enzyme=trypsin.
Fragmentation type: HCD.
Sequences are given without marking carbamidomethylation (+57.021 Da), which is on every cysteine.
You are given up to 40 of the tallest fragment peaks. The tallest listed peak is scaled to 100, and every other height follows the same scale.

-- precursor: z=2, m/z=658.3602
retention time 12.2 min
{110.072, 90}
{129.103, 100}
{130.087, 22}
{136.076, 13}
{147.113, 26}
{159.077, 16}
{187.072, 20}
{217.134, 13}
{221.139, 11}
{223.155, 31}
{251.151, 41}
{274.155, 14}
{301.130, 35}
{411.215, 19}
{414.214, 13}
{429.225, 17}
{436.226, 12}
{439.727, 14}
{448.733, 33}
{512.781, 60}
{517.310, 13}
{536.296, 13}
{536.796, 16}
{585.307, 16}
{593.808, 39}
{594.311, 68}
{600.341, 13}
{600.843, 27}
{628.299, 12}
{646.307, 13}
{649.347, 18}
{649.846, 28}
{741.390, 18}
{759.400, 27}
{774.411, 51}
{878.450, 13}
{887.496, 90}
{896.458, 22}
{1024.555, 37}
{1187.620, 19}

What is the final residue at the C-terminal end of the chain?
K = lysine.

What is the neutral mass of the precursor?
The m/z less the proton mass (1.00728), all multiplied by 2, is 1314.706 Da.

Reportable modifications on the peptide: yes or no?
No modification to report.

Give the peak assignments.
  147.11 y1
  517.31 y4
  774.41 y6
  887.50 y7
  1024.56 y8
  512.78 y8 2+
  1187.62 y9
  594.31 y9 2+
  429.23 b3
  585.31 b9 2+
  129.10 y1-H2O
  130.09 y1-NH3
  274.16 b2-H2O
  411.22 b3-H2O
  649.85 precursor-NH3 2+
  223.16 internal HL-CO
  251.15 internal HL
  301.13 internal YH
  414.21 internal YHL
  110.07 H immonium
  136.08 Y immonium

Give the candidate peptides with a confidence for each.
KYHLQERVDK
Probability: 0.99

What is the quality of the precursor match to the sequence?
The mass error is +1.1 ppm, as the calculated m/z is 658.3595.

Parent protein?
Choline-phosphate cytidylyltransferase A (Pcyt1a, P49586), residues 239 to 248.